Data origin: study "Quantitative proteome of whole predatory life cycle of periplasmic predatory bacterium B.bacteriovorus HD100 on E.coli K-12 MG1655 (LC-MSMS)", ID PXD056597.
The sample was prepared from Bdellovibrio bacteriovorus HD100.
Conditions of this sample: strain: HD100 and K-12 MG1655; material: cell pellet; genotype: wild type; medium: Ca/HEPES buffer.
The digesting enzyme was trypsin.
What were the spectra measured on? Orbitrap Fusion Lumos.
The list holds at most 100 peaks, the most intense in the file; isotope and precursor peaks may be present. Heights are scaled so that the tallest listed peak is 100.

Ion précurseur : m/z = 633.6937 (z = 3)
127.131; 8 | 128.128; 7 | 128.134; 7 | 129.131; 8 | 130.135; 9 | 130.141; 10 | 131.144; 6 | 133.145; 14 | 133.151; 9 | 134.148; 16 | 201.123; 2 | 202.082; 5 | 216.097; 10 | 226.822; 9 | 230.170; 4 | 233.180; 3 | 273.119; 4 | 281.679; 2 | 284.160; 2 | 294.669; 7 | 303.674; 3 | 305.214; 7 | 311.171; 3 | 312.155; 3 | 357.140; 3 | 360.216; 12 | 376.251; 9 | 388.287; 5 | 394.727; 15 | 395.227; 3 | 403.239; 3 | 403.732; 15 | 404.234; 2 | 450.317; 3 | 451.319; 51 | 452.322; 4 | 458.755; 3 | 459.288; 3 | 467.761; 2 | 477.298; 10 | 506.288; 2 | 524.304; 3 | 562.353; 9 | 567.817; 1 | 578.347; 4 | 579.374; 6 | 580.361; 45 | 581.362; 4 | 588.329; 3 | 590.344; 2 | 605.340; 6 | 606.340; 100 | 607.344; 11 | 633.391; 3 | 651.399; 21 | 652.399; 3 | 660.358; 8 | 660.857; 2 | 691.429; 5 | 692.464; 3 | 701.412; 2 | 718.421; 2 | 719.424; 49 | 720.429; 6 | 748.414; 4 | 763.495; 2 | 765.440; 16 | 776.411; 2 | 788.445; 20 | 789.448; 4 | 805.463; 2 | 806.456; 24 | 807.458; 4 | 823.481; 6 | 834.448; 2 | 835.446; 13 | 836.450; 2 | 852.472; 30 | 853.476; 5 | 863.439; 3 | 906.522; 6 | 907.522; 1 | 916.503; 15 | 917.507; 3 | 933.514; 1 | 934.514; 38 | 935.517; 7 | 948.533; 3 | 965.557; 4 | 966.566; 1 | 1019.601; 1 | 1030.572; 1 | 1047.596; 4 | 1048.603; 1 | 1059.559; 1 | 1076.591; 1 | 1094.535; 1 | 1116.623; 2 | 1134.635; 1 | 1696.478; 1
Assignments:
ion	m/z
tag reporter	127.131
tag reporter	128.128
tag reporter	128.134
tag reporter	129.131
tag reporter	130.135
tag reporter	130.141
tag reporter	131.144
tag reporter	133.145
tag reporter	133.151
tag reporter	134.148
internal IS	201.123
internal SN	202.082
internal SQ	216.097
internal SNA	273.119
y2-H2O++	281.679
whole tag	305.214
b1	376.251
y1	451.319
y1 isotope	452.322
b2-H2O	459.288
b2	477.298
y2-H2O	562.353
a3	578.347
y2	580.361
y2 isotope	581.362
b3-H2O	588.329
b3	606.340
b3 isotope	607.344
y3-H2O	633.391
y3	651.399
y3 isotope	652.399
a4	691.429
b4-H2O	701.412
b4	719.424
b4 isotope	720.429
y4-NH3	748.414
y4	765.440
b5-H2O	788.445
b5-H2O isotope	789.448
b5	806.456
b5 isotope	807.458
y5-NH3	835.446
y5-NH3 isotope	836.450
y5	852.472
y5 isotope	853.476
a6	906.522
a6 isotope	907.522
b6-H2O	916.503
b6-H2O isotope	917.507
b6	934.514
b6 isotope	935.517
y6-NH3	948.533
y6	965.557
y6 isotope	966.566
a7	1019.601
b7-NH3	1030.572
b7	1047.596
b7 isotope	1048.603
y7-NH3	1076.591
b8-H2O	1116.623
b8	1134.635
Peptide: [+304.2071]-ATEISQISNAEK[+304.2071] (confidence 0.99)
Molecular formula: C69[13C]14H141N17[15N]4O28 | Bonds covered: 11 of 11 | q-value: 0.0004 | Protein match: Uncharacterized protein (Bd3761, Q6MH04) | Location: 32-43 | Protein's organism: Bdellovibrio bacteriovorus | Order taken from the database: none